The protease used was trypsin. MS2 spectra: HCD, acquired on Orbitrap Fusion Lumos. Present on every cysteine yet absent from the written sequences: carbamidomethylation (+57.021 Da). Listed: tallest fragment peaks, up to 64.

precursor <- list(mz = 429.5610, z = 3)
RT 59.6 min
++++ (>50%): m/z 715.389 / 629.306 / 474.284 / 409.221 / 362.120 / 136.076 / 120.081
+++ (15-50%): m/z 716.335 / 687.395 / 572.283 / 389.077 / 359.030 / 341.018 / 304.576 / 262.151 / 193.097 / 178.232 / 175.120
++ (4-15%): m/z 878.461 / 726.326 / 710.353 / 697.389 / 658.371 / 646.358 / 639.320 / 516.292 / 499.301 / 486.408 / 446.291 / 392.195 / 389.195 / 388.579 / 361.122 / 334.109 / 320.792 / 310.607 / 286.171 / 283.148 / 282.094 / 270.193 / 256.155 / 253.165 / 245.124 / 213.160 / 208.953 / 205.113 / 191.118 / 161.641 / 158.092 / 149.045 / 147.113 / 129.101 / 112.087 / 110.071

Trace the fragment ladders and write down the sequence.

Taking the precursor at m/z 429.5610 with its charge of 3+, we get a neutral mass of 1285.661 Da.

We read the y series from the C-terminus, starting from water plus a proton (19.018):
y1 175.120: +156.102 = R
y2 262.151: +87.031 = S
y3 409.221: +147.070 = F
y4 572.283: +163.062 = Y
y5 629.306: +57.023 = G
y6 716.335: +87.029 = S
End of the y ladder to MH+: 570.33 = residues left unassigned

Reading from the N-terminal end, the b series starts at a proton (1.007):
b2 270.193: +269.186 = a gap (could be L/I + R, in either order)
b4 474.284: +204.091 = a gap (could be F + G, in either order)
b6 658.371: +184.087 = a gap (could be P + S, in either order)
b7 715.389: +57.018 = G
b8 878.461: +163.072 = Y
From the last b ion to the whole peptide (MH+ - H2O): 390.20 = residues left unassigned

Given the precursor mass, the b ion at 474.284 and the y ion at 716.335 break bonds that are 97.06 apart: P

From these steps alone: [269.186 Da][204.091 Da]PSGYFSR.

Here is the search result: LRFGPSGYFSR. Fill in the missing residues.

Gap 269.186 -> LR (269.185)
Gap 204.091 -> FG (204.090)
Total: 1285.657 Da calculated, 1285.661 Da from the precursor.

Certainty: near certain
Labelled peaks: 112.087 (imm. R-NH3), 120.081 (imm. F), 136.076 (imm. Y), 158.092 (y(1)-NH3), 175.120 (y(1)), 205.113 (y(3)++), 245.124 (y(2)-NH3), 253.165 (b(2)-NH3), 262.151 (y(2)), 270.193 (b(2)), 286.171 (b(5)++), 392.195 (y(3)-NH3), 409.221 (y(3)), 446.291 (a(4)), 474.284 (b(4)), 572.283 (y(4)), 629.306 (y(5)), 658.371 (b(6)), 687.395 (a(7)), 715.389 (b(7)), 716.335 (y(6)), 878.461 (b(8))